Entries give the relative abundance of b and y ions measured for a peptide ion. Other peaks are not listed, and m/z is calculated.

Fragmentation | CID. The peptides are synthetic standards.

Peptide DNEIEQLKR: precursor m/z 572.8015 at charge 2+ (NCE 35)
175.119 / 92 y1
230.077 / 184 b2
272.682 / 5 y4++
303.214 / 105 y2
337.203 / 9 y5++
359.120 / 349 b3
393.745 / 119 y6++
416.298 / 124 y3
458.267 / 169 y7++
472.204 / 75 b4
515.288 / 1000 y8++
544.357 / 283 y4
601.246 / 29 b5
673.399 / 771 y5
729.305 / 30 b6
786.483 / 507 y6
842.389 / 71 b7
915.526 / 109 y7
970.484 / 11 b8
1029.569 / 1 y8

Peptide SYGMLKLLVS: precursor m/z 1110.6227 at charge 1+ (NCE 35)
308.124 / 1 b3
318.202 / 1 y3
431.286 / 2 y4
439.165 / 7 b4
552.249 / 40 b5
559.381 / 15 y5
672.465 / 7 y6
680.344 / 35 b6
793.428 / 187 b7
803.506 / 4 y7
860.527 / 11 y8
906.512 / 378 b8
1005.580 / 1000 b9
1023.591 / 5 y9

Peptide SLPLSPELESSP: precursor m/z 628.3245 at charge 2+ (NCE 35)
201.123 / 26 b2
203.103 / 32 y2
290.135 / 25 y3
298.176 / 106 b3
411.260 / 190 b4
419.177 / 107 y4
498.292 / 537 b5
532.261 / 92 y5
595.345 / 31 b6
661.304 / 15 y6
724.388 / 72 b7
758.357 / 1000 y7
837.472 / 191 b8
845.389 / 575 y8
958.473 / 12 y9
966.514 / 118 b9
1053.546 / 97 b10
1055.526 / 147 y10
1140.578 / 471 b11

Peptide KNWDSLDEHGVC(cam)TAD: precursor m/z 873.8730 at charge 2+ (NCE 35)
306.130 / 25 y3
380.158 / 10 y7++
429.224 / 22 b3
430.201 / 7 b7++
466.160 / 137 y4
502.193 / 14 y9++
544.251 / 283 b4
563.252 / 15 b9++
565.229 / 44 y5
591.762 / 55 b10++
602.251 / 4 y11++
622.250 / 42 y6
631.283 / 29 b5
641.297 / 135 b11++
721.312 / 224 b12++
744.367 / 146 b6
752.804 / 76 y13++
759.309 / 260 y7
771.836 / 211 b13++
807.354 / 1000 b14++
809.826 / 148 y14++
859.394 / 456 b7
888.352 / 172 y8
988.437 / 144 b8
1003.379 / 190 y9
1116.463 / 73 y10
1125.496 / 337 b9
1182.517 / 70 b10
1203.495 / 510 y11
1281.586 / 406 b11
1318.522 / 122 y12
1441.616 / 19 b12
1504.601 / 133 y13
1542.664 / 3 b13
1618.644 / 145 y14

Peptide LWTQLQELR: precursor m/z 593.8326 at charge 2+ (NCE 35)
175.119 / 19 y1
273.156 / 18 y4++
288.203 / 73 y2
300.171 / 295 b2
393.727 / 3 y6++
401.218 / 81 b3
417.246 / 136 y3
444.251 / 63 y7++
529.277 / 46 b4
537.291 / 98 y8++
545.304 / 213 y4
642.361 / 96 b5
658.388 / 144 y5
770.420 / 81 b6
786.447 / 166 y6
887.495 / 1000 y7
899.462 / 60 b7
1012.546 / 89 b8
1073.574 / 6 y8

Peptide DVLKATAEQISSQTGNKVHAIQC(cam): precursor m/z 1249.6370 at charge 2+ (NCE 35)
420.191 / 30 y3
456.282 / 71 b4
491.228 / 51 y4
527.319 / 301 b5
622.330 / 19 b12++
628.287 / 1000 y5
628.314 / 1000 y11++
628.366 / 1000 b6
686.359 / 28 b13++
699.404 / 179 b7
715.346 / 46 y13++
727.356 / 280 y6
765.394 / 48 b15++
771.888 / 6 y14++
822.415 / 166 b16++
828.446 / 248 b8
855.451 / 369 y7
886.463 / 30 b17++
900.439 / 61 y16++
956.505 / 239 b9
969.493 / 204 y8
986.481 / 37 y18++
1022.000 / 124 y19++
1026.515 / 822 y9
1069.589 / 678 b10
1127.563 / 557 y10
1156.621 / 246 b11
1243.653 / 7 b12
1255.621 / 16 y11

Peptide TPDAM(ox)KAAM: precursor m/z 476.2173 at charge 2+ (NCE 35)
150.058 / 44 y1
199.108 / 108 b2
221.095 / 1 y2
284.135 / 22 y5++
292.133 / 1 y3
314.135 / 88 b3
319.654 / 7 y6++
366.173 / 8 b7++
377.167 / 36 y7++
385.172 / 104 b4
401.692 / 155 b8++
420.228 / 35 y4
425.694 / 1000 y8++
532.207 / 2 b5
567.263 / 252 y5
638.300 / 181 y6
660.302 / 1 b6
731.339 / 1 b7
753.327 / 343 y7
802.376 / 66 b8
850.380 / 28 y8

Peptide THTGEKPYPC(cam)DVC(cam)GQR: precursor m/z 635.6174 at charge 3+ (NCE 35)
175.119 / 1 y1
199.095 / 11 b4++
239.114 / 183 b2
303.178 / 2 y2
310.153 / 5 y5++
340.162 / 27 b3
360.199 / 10 y3
367.666 / 4 y6++
376.190 / 10 b7++
397.183 / 3 b4
447.681 / 14 y7++
457.722 / 25 b8++
496.208 / 303 y8++
506.248 / 14 b9++
520.230 / 37 y4
526.226 / 16 b5
577.740 / 52 y9++
619.298 / 104 y5
626.266 / 315 y10++
643.777 / 13 b11++
654.321 / 16 b6
693.311 / 8 b12++
734.325 / 37 y6
751.373 / 7 b7
754.835 / 18 y12++
773.327 / 19 b13++
783.345 / 559 y13++
801.837 / 6 b14++
833.869 / 1000 y14++
865.867 / 10 b15++
894.356 / 24 y7
902.399 / 10 y15++
914.437 / 43 b8
991.408 / 86 y8
1011.489 / 1 b9
1154.472 / 7 y9
1171.520 / 1 b10
1251.525 / 45 y10
1286.547 / 1 b11
1565.683 / 1 y13

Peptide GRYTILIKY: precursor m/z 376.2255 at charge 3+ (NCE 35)
182.081 / 84 y1
189.100 / 4 b3++
212.134 / 22 y3++
214.130 / 8 b2
239.624 / 21 b4++
268.676 / 409 y4++
296.166 / 320 b5++
310.176 / 47 y2
325.218 / 43 y5++
352.708 / 409 b6++
375.742 / 3 y6++
409.250 / 26 b7++
423.260 / 312 y3
457.273 / 1 y7++
473.298 / 39 b8++
478.241 / 75 b4
535.324 / 12 y8++
536.344 / 1000 y4
591.325 / 175 b5
649.428 / 12 y5
704.409 / 8 b6
817.493 / 5 b7

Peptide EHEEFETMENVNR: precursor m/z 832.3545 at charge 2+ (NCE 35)
267.109 / 162 b2
289.162 / 162 y2
388.230 / 129 y3
396.151 / 173 b3
401.156 / 1 b6++
432.206 / 2 y7++
502.273 / 486 y4
517.200 / 6 b8++
525.194 / 137 b4
570.261 / 7 y9++
631.316 / 627 y5
672.262 / 206 b5
688.277 / 4 b11++
699.304 / 25 y11++
745.299 / 19 b12++
762.356 / 518 y6
767.833 / 161 y12++
801.305 / 325 b6
863.404 / 1000 y7
902.353 / 129 b7
992.447 / 823 y8
1033.393 / 164 b8
1139.515 / 768 y9
1162.436 / 166 b9
1268.558 / 467 y10
1276.479 / 39 b10
1375.547 / 98 b11
1397.600 / 642 y11
1489.590 / 43 b12

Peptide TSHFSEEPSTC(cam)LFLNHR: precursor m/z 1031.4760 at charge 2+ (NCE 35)
312.178 / 7 y2
326.146 / 22 b3
426.221 / 35 y3
458.196 / 1 b8++
473.214 / 48 b4
501.712 / 16 b9++
539.305 / 57 y4
552.236 / 4 b10++
560.246 / 22 b5
574.287 / 4 y9++
622.814 / 6 y10++
686.373 / 79 y5
687.335 / 10 y11++
688.793 / 2 b12++
689.289 / 77 b6
795.372 / 11 y13++
799.457 / 54 y6
818.332 / 341 b7
868.907 / 65 y14++
875.891 / 2 b15++
915.384 / 16 b8
937.436 / 320 y15++
959.488 / 70 y7
980.952 / 32 y16++
1002.416 / 18 b9
1060.536 / 33 y8
1103.464 / 17 b10
1147.568 / 32 y9
1244.620 / 1000 y10
1263.495 / 20 b11
1373.663 / 249 y11
1376.579 / 54 b12
1502.706 / 106 y12
1523.647 / 62 b13
1589.738 / 243 y13
1636.731 / 82 b14
1736.806 / 105 y14
1750.774 / 46 b15
1887.833 / 52 b16

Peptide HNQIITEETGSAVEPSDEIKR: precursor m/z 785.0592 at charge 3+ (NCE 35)
247.130 / 4 b4++
252.109 / 40 b2
303.214 / 18 y2
303.672 / 18 b5++
354.195 / 3 b6++
374.203 / 6 y6++
380.168 / 14 b3
416.298 / 36 y3
422.730 / 170 y7++
483.238 / 25 b8++
487.251 / 22 y8++
493.252 / 115 b4
533.762 / 93 b9++
536.785 / 45 y9++
545.341 / 106 y4
562.273 / 21 b10++
572.304 / 101 y10++
605.789 / 42 b11++
606.336 / 304 b5
615.820 / 41 y11++
641.307 / 27 b12++
644.331 / 45 y12++
660.367 / 41 y5
690.841 / 59 b13++
694.854 / 84 y13++
707.383 / 85 b6
747.400 / 83 y6
755.363 / 29 b14++
759.376 / 61 y14++
823.897 / 29 y15++
836.426 / 127 b7
844.452 / 1000 y7
847.405 / 5 b16++
874.421 / 139 y16++
930.963 / 218 y17++
965.469 / 169 b8
969.440 / 11 b18++
973.495 / 595 y8
987.505 / 188 y18++
1025.982 / 10 b19++
1051.534 / 285 y19++
1066.516 / 60 b9
1072.563 / 331 y9
1108.556 / 344 y20++
1123.538 / 56 b10
1143.600 / 86 y10
1210.570 / 62 b11
1230.632 / 27 y11
1281.607 / 97 b12
1287.654 / 42 y12
1380.675 / 72 b13
1388.702 / 15 y13
1509.718 / 92 b14
1517.744 / 7 y14
1646.787 / 2 y15
1747.834 / 2 y16
1808.830 / 2 b17
1937.872 / 1 b18

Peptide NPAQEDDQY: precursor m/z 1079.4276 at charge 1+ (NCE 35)
310.140 / 10 y2
411.199 / 129 b4
425.167 / 23 y3
540.194 / 217 y4
540.241 / 217 b5
655.268 / 213 b6
669.236 / 78 y5
770.295 / 593 b7
797.295 / 445 y6
868.332 / 212 y7
898.354 / 1000 b8
965.385 / 848 y8

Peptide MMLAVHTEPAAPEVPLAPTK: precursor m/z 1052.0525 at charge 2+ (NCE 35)
345.213 / 130 y3
376.172 / 7 b3
416.250 / 49 y4
447.209 / 39 b4
511.798 / 8 y10++
529.334 / 13 y5
541.262 / 10 b10++
546.278 / 39 b5
547.316 / 10 y11++
595.843 / 7 y12++
626.387 / 446 y6
660.364 / 10 y13++
683.337 / 133 b6
725.456 / 111 y7
739.363 / 20 b14++
779.417 / 215 y15++
784.384 / 187 b7
828.951 / 62 y16++
844.431 / 24 b16++
864.470 / 62 y17++
879.950 / 27 b17++
913.427 / 569 b8
921.012 / 43 y18++
928.476 / 11 b18++
951.551 / 397 y9
979.000 / 26 b19++
986.532 / 18 y19++
1010.480 / 68 b9
1022.588 / 99 y10
1081.517 / 64 b10
1093.625 / 31 y11
1152.554 / 347 b11
1190.678 / 1000 y12
1249.607 / 10 b12
1319.721 / 252 y13
1378.649 / 101 b13
1420.768 / 306 y14
1477.718 / 389 b14
1557.827 / 230 y15
1574.771 / 13 b15
1656.896 / 28 y16
1687.855 / 41 b16
1727.933 / 5 y17
1758.892 / 222 b17
1841.017 / 3 y18
1855.944 / 5 b18
1956.992 / 2 b19